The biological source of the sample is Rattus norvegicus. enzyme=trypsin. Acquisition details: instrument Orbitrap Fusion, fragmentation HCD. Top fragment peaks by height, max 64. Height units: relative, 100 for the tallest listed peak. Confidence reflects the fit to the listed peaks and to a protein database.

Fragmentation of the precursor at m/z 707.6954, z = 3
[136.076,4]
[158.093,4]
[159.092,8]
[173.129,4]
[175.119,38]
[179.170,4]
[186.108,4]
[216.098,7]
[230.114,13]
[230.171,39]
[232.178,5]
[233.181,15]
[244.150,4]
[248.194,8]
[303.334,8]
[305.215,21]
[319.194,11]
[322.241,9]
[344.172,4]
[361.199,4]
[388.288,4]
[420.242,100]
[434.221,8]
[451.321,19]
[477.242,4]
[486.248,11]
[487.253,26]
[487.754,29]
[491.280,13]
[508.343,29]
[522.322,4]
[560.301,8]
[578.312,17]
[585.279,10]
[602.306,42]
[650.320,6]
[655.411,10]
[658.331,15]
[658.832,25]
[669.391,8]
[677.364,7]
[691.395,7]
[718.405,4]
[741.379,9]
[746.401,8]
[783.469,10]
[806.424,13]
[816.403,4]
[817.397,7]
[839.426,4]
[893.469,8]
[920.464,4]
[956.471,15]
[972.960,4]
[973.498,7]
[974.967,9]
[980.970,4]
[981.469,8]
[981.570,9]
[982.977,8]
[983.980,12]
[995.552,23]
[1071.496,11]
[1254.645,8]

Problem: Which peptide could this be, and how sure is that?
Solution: (+304.21)-GESLDNLDSQRPGSWR (0.99)

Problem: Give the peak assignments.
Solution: y5 = 602.306; y1 = 175.119; y8++ 13C = 487.754; y8++ = 487.253; tag ion = 305.215; b3 = 578.312; y8-NH3 = 956.471; y11++ = 658.331; b2 = 491.280; b5 = 806.424; y9-NH3 = 1071.496; y5-NH3 = 585.279; y6-NH3 = 741.379; imm W = 159.092; b3-H2O = 560.301; b4 = 691.395; y8 = 973.498; y1-NH3 = 158.093; y2 = 361.199; b6 = 920.464; y2-NH3 = 344.172

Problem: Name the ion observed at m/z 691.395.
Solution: The ion b4 accounts for m/z 691.395: the first 4 residues (GESL), charge 1+.